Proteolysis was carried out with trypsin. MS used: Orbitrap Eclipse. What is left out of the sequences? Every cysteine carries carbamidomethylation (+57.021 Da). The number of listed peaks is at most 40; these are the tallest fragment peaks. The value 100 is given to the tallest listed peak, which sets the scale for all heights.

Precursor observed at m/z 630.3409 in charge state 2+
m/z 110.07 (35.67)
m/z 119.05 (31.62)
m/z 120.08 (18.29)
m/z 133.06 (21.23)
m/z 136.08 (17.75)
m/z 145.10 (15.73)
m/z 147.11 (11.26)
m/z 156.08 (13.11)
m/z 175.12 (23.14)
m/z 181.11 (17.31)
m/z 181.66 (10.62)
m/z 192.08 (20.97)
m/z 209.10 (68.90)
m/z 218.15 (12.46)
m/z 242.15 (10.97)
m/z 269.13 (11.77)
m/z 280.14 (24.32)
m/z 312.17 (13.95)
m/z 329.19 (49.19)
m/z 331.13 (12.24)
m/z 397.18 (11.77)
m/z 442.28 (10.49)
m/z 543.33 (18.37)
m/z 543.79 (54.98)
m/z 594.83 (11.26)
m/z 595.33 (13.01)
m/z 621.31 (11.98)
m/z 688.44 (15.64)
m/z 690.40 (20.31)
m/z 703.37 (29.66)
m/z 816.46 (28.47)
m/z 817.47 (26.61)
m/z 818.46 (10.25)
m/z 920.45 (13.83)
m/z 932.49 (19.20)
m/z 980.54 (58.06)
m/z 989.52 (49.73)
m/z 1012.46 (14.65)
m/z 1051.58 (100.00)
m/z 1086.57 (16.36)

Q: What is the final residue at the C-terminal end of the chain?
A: R (arginine).

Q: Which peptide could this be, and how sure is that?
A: AHAYEILSSIR, probability 99%

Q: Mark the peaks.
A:
y1	175.12
y6	688.44
y7	817.47
y8	980.54
y9	1051.58
y10²⁺	594.83
b2	209.10
b3	280.14
a2	181.11
imm. H	110.07
imm. Y	136.08
y10²⁺ 13C	595.33

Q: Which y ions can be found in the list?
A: y1, y6, y7, y8, y9 and y10.

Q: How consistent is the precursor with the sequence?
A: We calculate m/z 630.3408, so the error is +0.2 ppm.